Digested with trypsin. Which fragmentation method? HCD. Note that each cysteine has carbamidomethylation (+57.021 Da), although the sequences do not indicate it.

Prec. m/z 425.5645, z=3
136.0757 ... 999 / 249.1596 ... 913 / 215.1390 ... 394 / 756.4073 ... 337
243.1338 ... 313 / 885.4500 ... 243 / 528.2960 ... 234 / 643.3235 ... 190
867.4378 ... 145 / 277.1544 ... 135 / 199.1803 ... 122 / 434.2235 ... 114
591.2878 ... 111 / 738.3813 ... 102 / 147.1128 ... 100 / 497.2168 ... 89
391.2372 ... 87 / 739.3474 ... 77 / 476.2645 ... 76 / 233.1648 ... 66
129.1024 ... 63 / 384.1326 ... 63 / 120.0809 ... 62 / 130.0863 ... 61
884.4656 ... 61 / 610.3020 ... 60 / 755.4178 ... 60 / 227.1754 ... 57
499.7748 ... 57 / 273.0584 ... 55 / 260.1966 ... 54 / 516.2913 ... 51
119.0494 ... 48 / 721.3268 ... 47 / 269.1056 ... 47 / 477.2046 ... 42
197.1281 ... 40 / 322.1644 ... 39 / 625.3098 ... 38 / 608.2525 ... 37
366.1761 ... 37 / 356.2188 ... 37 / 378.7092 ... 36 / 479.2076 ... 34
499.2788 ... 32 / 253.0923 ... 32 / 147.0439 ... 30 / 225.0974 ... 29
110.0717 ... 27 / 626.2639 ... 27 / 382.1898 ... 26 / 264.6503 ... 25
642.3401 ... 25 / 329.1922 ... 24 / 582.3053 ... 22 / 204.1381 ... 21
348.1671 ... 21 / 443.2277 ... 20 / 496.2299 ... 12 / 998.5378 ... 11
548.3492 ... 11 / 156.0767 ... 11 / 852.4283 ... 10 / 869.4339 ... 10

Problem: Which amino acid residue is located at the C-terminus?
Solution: Lysine (K)

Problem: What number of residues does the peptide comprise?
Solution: Residue count: 10.

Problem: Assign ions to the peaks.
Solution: 110.0717 immonium H | 129.1024 y1-H2O | 130.0863 y1-NH3 | 136.0757 immonium Y | 147.1128 y1 | 199.1803 internal-II-CO | 215.1390 internal-IE-CO | 225.0974 internal-N[Deamidated]H-CO | 227.1754 internal-II | 243.1338 internal-IE | 249.1596 a2 | 253.0923 internal-N[Deamidated]H | 260.1966 y2 | 264.6503 y4 2+ | 269.1056 internal-HM | 277.1544 b2 | 322.1644 y5 2+ | 356.2188 internal-IIE | 366.1761 internal-LN[Deamidated]H | 378.7092 y6 2+ | 382.1898 internal-HMI | 384.1326 internal-N[Deamidated]HM | 391.2372 y3 | 443.2277 y7 2+ | 497.2168 internal-LN[Deamidated]HM | 499.7748 y8 2+ | 528.2960 y4 | 643.3235 y5 | 756.4073 y6 | 885.4500 y7 | 998.5378 y8

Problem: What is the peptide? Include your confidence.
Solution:
  YIIELN[Deamidated]HMIK (near certain)

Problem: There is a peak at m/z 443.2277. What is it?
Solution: The peak at m/z 443.2277 is y7 2+: the last 7 residues (ELNHMIK), charge 2+.

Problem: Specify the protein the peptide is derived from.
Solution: Protein yippee-like 3 (YPEL3, P61236), residues 105 to 114.

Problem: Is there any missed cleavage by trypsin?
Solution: There are none.